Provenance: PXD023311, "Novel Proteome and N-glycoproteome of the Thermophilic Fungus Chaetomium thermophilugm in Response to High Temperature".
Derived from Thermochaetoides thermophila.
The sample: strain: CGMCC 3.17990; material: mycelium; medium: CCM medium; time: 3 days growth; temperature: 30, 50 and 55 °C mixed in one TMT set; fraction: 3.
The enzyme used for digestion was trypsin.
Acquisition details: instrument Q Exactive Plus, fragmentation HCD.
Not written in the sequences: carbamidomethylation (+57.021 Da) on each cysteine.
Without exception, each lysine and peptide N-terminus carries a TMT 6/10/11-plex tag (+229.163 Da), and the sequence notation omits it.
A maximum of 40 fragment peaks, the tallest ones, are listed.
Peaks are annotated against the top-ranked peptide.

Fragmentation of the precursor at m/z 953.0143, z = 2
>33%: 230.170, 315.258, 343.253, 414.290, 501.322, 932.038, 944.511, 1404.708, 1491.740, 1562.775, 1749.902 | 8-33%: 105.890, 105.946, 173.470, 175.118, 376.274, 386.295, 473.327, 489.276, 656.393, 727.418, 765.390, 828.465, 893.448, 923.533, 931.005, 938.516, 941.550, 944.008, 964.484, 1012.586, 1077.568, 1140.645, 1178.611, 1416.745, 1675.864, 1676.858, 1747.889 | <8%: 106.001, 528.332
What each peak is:
  175.118 y1 +R
  489.276 y4 +QSV
  765.390 y6 +FE
  893.448 y7 +Q
  964.484 y8 +A
  1077.568 y9 +I
  1178.611 y10 +T
  1404.708 y12 +PE
  1491.740 y13 +S
  1562.775 y14 +A
  343.253 b1 +I
  414.290 b2 +A
  501.322 b3 +S
  727.418 b5 +PE
  828.465 b6 +T
  941.550 b7 +I
  1012.586 b8 +A
  1140.645 b9 +Q
  1416.745 b11 +FE
  923.533 b7-H2O
  315.258 a1
  386.295 a2
  473.327 a3
  944.008 parent-H2O²⁺
  944.511 parent-NH3²⁺
  230.170 intact tag
Proposed sequence: IASPETIAQFEQSVR
Chance of being right: 0.99
Not ruled out: none close
Monoisotopic mass: 1904.0206 Da | Error: -3.5 ppm | Bonds covered: 10 of 14 | Protein match: Putative ubiquitin binding protein (CTHT_0004050, G0RZS8) | Organism: Chaetomium thermophilum